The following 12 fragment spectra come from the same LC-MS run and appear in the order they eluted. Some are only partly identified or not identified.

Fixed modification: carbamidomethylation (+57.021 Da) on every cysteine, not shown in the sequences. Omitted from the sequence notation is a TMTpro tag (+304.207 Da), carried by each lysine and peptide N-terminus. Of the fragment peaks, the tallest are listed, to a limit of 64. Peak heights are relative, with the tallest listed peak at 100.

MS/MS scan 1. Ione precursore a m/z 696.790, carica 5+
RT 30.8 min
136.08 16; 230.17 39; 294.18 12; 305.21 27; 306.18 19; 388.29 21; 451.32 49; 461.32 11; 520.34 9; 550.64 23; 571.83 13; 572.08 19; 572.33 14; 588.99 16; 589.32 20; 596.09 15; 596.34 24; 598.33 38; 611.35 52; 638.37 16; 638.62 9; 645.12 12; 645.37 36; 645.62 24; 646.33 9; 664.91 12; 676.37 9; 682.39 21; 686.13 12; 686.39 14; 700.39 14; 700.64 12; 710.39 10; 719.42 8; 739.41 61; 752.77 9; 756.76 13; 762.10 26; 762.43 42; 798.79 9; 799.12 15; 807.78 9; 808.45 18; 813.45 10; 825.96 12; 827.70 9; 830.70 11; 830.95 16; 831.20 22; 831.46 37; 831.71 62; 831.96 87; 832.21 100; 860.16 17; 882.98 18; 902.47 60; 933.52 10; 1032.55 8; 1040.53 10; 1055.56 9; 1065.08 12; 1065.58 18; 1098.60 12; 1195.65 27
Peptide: RPMGQMKPDDSKPPVYGACK via the M+1 peak
How sure: 99%
Fragment assignments:
451.32 y1
611.35 y2
306.18 y2^2
682.39 y3
739.41 y4
902.47 y5
1098.60 y7
1195.65 y8
598.33 y8^2
461.32 b1
719.42 b7^2
550.64 b9^3
882.98 b10^2
588.99 b10^3
762.10 b12^3
294.18 internal PPV
136.08 imm Y
305.21 tag ion
589.32 b10^3 iso1
762.43 b12^3 iso1

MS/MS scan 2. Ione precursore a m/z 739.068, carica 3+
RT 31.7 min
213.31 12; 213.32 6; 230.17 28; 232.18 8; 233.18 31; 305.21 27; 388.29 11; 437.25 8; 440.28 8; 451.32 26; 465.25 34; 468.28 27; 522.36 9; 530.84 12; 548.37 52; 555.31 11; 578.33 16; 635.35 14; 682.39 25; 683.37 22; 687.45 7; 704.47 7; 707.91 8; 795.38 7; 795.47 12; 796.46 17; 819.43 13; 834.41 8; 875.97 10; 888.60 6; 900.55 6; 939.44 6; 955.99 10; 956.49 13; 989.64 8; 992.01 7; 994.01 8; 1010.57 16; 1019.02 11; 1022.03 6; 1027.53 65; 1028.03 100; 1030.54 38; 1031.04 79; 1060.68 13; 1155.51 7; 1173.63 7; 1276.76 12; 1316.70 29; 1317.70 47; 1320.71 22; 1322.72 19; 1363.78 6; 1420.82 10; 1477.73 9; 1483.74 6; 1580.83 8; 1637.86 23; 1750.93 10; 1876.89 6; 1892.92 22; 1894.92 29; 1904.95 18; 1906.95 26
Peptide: CLGCGSSEATALRPK
How sure: 99%
Fragment assignments:
451.32 y1
548.37 y2
704.47 y3
888.60 y5
989.64 y6
1060.68 y7
530.84 y7^2
1276.76 y9
1363.78 y10
682.39 y10^2
1420.82 y11
1580.83 y12
1637.86 y13
819.43 y13^2
1750.93 y14
875.97 y14^2
465.25 b1
578.33 b2
635.35 b3
795.38 b4
939.44 b6
1155.51 b8
834.41 b13^2
687.45 y3-NH3
437.25 a1
305.21 tag ion

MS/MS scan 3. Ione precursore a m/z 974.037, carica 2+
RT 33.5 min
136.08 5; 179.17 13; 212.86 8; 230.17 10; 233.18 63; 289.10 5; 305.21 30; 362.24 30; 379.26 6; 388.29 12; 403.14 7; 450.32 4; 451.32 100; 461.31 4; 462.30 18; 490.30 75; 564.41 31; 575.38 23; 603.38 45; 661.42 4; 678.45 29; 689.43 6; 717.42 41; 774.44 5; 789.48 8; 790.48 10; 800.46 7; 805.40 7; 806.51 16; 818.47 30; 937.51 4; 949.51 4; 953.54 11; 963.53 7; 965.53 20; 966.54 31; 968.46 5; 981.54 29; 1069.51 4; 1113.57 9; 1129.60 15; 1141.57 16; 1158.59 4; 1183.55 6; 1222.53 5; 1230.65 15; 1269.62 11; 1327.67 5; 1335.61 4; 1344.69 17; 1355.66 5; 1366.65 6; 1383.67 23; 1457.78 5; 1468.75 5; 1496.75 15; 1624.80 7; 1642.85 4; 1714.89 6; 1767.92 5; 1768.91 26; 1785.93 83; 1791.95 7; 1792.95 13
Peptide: GQINTYCQNIK
How sure: 99%
Fragment assignments:
451.32 y1
564.41 y2
678.45 y3
806.51 y4
966.54 y5
1129.60 y6
1230.65 y7
1344.69 y8
1457.78 y9
362.24 b1
490.30 b2
603.38 b3
717.42 b4
818.47 b5
981.54 b6
1141.57 b7
1269.62 b8
1383.67 b9
1496.75 b10
661.42 y3-NH3
789.48 y4-NH3
949.51 y5-NH3
1327.67 y8-NH3
800.46 b5-H2O
963.53 b6-H2O
1366.65 b9-NH3
462.30 a2
575.38 a3
689.43 a4
790.48 a5
953.54 a6
1113.57 a7
1468.75 a10
965.53 prec-NH3^2
289.10 internal CQ
403.14 internal CQN
136.08 imm Y
305.21 tag ion

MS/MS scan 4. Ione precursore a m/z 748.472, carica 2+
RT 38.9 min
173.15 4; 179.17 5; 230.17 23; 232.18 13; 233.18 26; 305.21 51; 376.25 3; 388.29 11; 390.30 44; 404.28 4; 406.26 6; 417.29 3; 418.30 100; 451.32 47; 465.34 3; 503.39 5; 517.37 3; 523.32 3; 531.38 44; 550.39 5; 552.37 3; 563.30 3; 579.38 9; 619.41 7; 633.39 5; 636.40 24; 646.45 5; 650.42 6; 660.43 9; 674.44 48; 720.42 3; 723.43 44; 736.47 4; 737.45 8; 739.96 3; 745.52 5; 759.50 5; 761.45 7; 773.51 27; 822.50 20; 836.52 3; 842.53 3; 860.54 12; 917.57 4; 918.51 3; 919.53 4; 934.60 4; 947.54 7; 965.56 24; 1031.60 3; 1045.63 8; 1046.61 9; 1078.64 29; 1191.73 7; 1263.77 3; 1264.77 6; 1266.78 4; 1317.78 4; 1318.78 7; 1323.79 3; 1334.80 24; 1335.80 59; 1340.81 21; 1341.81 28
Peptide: IIE(+14.02)VSGQK
How sure: 90%
Fragment assignments:
451.32 y1
579.38 y2
636.40 y3
723.43 y4
822.50 y5
965.56 y6
1078.64 y7
418.30 b1
531.38 b2
674.44 b3
773.51 b4
860.54 b5
1045.63 b7
842.53 b5-H2O
390.30 a1
503.39 a2
646.45 a3
745.52 a4
739.96 prec-NH3^2
305.21 tag ion

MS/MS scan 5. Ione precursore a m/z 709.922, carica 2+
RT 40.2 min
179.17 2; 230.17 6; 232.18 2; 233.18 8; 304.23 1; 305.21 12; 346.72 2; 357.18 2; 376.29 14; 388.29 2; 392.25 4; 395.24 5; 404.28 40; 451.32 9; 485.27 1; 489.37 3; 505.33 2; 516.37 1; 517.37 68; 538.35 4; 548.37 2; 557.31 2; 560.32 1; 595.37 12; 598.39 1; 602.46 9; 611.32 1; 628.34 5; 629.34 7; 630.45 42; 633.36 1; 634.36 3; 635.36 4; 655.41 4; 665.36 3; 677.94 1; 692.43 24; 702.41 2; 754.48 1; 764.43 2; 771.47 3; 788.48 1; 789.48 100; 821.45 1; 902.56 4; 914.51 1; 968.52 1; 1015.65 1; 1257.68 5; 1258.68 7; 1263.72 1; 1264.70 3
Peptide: SICVGFK
How sure: 85%
Fragment assignments:
451.32 y1
598.39 y2
655.41 y3
754.48 y4
914.51 y5
392.25 b1
505.33 b2
665.36 b3
764.43 b4
821.45 b5
968.52 b6
305.21 tag ion

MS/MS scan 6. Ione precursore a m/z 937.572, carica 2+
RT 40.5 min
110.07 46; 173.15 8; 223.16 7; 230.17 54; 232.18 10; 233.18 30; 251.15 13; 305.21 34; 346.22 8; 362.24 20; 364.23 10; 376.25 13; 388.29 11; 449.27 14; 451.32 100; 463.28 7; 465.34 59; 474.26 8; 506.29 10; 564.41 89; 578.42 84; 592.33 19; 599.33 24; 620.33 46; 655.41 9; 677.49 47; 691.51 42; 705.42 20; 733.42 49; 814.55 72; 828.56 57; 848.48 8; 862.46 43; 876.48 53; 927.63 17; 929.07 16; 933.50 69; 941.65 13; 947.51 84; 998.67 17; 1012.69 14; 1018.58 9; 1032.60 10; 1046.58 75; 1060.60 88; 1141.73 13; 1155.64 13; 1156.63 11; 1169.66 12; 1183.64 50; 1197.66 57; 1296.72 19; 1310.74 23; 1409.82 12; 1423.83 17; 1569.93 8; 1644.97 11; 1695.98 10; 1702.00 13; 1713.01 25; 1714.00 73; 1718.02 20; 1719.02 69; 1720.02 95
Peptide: GSGNLE(+14.02)AIHIIK
How sure: 85%
Fragment assignments:
451.32 y1
564.41 y2
677.49 y3
814.55 y4
927.63 y5
998.67 y6
1141.73 y7
362.24 b1
449.27 b2
506.29 b3
620.33 b4
733.42 b5
876.48 b6
947.51 b7
1060.60 b8
1197.66 b9
599.33 b9^2
1310.74 b10
1423.83 b11
705.42 a5
848.48 a6
1032.60 a8
1169.66 a9
929.07 prec-NH3^2
223.16 internal IH-CO
251.15 internal IH
364.23 internal IHI
110.07 imm H
305.21 tag ion

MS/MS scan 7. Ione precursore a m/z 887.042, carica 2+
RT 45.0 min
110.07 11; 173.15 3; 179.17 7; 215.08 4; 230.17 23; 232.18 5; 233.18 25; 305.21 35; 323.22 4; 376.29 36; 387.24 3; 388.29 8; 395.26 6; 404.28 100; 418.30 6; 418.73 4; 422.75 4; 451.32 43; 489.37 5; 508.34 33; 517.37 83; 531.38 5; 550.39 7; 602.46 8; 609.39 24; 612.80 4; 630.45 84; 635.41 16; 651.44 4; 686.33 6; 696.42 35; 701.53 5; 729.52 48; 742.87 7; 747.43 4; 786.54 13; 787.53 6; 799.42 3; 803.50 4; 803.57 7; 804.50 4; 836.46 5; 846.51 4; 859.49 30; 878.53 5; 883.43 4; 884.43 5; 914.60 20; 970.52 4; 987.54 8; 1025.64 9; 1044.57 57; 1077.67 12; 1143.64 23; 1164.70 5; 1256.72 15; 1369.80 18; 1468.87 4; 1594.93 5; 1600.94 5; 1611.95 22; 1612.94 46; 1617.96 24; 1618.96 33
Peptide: VLLVGQYSTGK
How sure: 99%
Fragment assignments:
451.32 y1
508.34 y2
609.39 y3
696.42 y4
859.49 y5
987.54 y6
1044.57 y7
1143.64 y8
1256.72 y9
1369.80 y10
404.28 b1
517.37 b2
630.45 b3
729.52 b4
786.54 b5
914.60 b6
1077.67 b7
1164.70 b8
970.52 y6-NH3
376.29 a1
489.37 a2
602.46 a3
701.53 a4
878.53 prec-NH3^2
305.21 tag ion

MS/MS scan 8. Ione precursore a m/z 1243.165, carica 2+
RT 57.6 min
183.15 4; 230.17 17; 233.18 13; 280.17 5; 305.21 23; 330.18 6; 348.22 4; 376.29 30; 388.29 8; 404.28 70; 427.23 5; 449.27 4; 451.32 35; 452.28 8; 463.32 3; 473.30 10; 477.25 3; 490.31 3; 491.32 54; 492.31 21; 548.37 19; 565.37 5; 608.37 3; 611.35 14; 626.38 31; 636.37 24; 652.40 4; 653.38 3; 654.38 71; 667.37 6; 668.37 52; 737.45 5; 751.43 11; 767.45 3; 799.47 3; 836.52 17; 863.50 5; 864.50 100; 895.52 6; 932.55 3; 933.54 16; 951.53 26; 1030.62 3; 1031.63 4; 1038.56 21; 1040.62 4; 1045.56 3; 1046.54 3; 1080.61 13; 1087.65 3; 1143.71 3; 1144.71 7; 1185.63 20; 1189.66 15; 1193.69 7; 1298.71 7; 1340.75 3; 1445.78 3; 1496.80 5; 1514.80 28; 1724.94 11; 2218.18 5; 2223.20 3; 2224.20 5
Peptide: FLSFMN(+0.98)LTCAVGTTGQK via the M+1 peak
How sure: 60%
Alternatives: FLSFMNLTCAVGTTGQK via the M+2 peak (5%)
Deamidation and a 13C precursor both add about 1 Da.
Fragment assignments for the first candidate:
451.32 y1
737.45 y4
895.52 y6
452.28 b1
565.37 b2
652.40 b3
799.47 b4
305.21 tag ion

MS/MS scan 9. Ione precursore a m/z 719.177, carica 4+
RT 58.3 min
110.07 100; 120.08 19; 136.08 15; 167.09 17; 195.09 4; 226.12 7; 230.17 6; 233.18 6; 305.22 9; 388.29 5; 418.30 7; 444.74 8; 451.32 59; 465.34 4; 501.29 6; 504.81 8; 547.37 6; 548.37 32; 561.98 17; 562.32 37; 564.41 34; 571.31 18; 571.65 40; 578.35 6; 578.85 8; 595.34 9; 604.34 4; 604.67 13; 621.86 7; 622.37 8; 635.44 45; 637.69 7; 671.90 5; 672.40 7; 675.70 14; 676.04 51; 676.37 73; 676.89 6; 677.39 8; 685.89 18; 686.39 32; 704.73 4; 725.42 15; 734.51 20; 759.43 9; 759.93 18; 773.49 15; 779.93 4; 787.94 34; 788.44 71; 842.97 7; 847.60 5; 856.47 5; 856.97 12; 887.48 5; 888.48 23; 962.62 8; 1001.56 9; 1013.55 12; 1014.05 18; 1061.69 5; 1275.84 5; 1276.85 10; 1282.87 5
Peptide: RSLYALFSQFGHVVDIVALK via the M+2 peak
How sure: 99%
Fragment assignments:
451.32 y1
564.41 y2
635.44 y3
734.51 y4
847.60 y5
962.62 y6
1061.69 y7
504.81 b6^2
578.35 b7^2
621.86 b8^2
685.89 b9^2
759.43 b10^2
787.94 b11^2
856.47 b12^2
571.31 b12^3
604.34 b13^3
675.70 b15^3
676.89 b9-H2O^2
167.09 internal GH-CO
195.09 internal GH
110.07 imm H
120.08 imm F
136.08 imm Y
305.22 tag ion
571.65 b12^3 iso1
578.85 b7^2 iso1
604.67 b13^3 iso1
622.37 b8^2 iso1
676.04 b15^3 iso1
676.37 b15^3 iso2
677.39 b9-H2O^2 iso1
686.39 b9^2 iso1
759.93 b10^2 iso1
788.44 b11^2 iso1
856.97 b12^2 iso1

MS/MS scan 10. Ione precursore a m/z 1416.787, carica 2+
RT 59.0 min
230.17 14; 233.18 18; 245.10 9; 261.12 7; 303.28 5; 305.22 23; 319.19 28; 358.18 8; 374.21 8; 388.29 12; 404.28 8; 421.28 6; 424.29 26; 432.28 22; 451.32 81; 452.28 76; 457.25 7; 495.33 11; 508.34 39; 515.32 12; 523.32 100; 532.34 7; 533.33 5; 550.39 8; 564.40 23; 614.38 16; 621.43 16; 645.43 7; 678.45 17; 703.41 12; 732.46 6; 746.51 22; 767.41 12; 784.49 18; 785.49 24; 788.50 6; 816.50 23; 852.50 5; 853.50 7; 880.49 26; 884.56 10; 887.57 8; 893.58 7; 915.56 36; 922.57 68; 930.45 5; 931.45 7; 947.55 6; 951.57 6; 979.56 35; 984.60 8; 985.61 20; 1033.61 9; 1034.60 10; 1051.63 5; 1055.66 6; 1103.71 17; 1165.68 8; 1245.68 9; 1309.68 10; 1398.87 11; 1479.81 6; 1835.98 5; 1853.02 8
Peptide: FAPM(+15.99)LVPYIWQN(+0.98)QPFNLK via the M+1 peak
How sure: 40%
Alternatives: FAPM(+15.99)LVPYIWQ(+0.98)NQPFNLK via the M+1 peak (25%); FAPM(+15.99)LVPYIWQNQ(+0.98)PFNLK via the M+1 peak (15%); FAPM(+15.99)LVPYIWQNQPFNLK via the M+2 peak (10%)
Deamidation and a 13C precursor both add about 1 Da.
Fragment assignments for the first candidate:
451.32 y1
564.40 y2
678.45 y3
922.57 y5
452.28 b1
523.32 b2
767.41 b4
880.49 b5
979.56 b6
1033.61 y6-NH3
1835.98 y12-NH3
703.41 b4-CH4SO
816.50 b5-CH4SO
915.56 b6-CH4SO
424.29 a1
495.33 a2
852.50 a5
951.57 a6
245.10 internal PM(+15.99)
261.12 internal PY
358.18 internal PM(+15.99)L
374.21 internal PYI
457.25 internal PM(+15.99)LV
305.22 tag ion
853.50 a5 iso1
1034.60 y6-NH3 iso1

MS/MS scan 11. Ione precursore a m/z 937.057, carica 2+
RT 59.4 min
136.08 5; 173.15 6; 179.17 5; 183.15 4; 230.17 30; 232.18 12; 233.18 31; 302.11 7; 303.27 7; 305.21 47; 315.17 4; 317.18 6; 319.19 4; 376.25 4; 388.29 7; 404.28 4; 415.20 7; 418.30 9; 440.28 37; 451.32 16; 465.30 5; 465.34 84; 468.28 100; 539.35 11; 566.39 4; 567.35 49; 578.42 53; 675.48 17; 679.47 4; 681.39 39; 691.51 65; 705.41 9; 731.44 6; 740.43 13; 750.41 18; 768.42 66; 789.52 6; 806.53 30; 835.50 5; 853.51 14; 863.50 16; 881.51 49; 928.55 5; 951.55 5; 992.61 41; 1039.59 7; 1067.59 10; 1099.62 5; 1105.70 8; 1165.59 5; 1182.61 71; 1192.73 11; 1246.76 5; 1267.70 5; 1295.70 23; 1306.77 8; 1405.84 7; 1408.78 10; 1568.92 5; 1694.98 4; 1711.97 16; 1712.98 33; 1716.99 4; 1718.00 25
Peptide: unknown

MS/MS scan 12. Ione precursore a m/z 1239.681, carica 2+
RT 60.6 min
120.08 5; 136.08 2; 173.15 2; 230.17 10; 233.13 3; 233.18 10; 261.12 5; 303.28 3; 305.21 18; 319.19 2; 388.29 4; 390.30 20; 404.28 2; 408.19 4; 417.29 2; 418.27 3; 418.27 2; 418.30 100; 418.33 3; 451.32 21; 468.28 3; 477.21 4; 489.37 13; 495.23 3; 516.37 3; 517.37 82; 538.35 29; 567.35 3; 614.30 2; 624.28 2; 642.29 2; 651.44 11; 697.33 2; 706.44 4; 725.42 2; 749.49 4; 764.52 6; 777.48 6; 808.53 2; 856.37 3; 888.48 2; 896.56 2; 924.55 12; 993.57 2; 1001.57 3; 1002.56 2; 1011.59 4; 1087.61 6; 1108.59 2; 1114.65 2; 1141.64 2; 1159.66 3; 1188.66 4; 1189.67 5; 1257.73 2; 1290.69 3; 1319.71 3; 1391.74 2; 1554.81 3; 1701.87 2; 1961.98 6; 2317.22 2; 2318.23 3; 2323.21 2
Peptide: LVPYFSFMTYCLISK via the M+1 peak
How sure: 99%
Fragment assignments:
451.32 y1
538.35 y2
651.44 y3
764.52 y4
1087.61 y6
1188.66 y7
1319.71 y8
418.30 b1
517.37 b2
777.48 b4
924.55 b5
1011.59 b6
993.57 b6-H2O
390.30 a1
489.37 a2
749.49 a4
896.56 a5
233.13 internal PY-CO
261.12 internal PY
408.19 internal PYF
495.23 internal PYFS
642.29 internal PYFSF
120.08 imm F
136.08 imm Y
305.21 tag ion
1189.67 y7 iso1

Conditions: The sample analysed here came from Homo sapiens. Sample details: material: cells; health: childhood B cell precursor acute lymphoblastic leukemia; extract: soluble protein after heat treatment; fraction: 56. Enzymatic digestion was performed using trypsin. Run on Q Exactive HF, fragmented with HCD.